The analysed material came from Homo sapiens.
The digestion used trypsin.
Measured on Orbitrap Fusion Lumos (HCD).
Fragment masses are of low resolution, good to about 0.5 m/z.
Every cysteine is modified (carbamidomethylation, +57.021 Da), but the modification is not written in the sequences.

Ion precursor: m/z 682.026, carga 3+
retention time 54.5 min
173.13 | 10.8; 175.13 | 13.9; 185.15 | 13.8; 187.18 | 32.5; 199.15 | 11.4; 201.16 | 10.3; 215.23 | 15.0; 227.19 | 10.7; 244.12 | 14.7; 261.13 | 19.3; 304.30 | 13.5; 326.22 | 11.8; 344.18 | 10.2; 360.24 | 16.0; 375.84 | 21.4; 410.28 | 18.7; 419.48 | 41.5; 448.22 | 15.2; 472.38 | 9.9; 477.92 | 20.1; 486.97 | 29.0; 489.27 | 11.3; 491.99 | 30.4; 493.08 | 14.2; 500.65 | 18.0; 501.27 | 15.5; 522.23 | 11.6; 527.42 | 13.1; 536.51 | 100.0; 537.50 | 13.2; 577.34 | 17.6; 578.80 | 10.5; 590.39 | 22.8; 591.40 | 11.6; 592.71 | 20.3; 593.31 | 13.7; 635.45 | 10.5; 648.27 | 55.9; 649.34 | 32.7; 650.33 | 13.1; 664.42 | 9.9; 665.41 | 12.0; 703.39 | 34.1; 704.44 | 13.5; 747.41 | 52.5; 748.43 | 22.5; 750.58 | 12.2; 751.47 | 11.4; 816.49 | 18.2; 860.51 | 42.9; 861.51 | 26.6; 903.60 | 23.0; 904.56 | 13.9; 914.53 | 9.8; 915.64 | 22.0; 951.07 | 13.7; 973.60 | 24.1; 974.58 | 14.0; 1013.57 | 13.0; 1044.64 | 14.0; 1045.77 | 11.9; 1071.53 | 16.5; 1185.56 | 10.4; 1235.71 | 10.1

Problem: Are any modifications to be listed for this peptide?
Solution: No, none to report.

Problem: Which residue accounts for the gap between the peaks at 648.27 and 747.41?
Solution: The spacing comes out at 99.14. That corresponds to valine (V), residue mass 99.07.

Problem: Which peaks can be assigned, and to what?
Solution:
175.13: y1
448.22: y3
577.34: y4
648.27: y5
747.41: y6
860.51: y7
973.60: y8
1044.64: y9
635.45: b5
375.84: b6++
419.48: b7++
1071.53: b9
536.51: b9++
344.18: y2-NH3
491.99: b8-H2O++
592.71: b10++ or y15+++
748.43: y6 13C
861.51: y7 13C
974.58: y8 13C

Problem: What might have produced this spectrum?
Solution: {"LREVHDSYALLVAESWR": "99%"}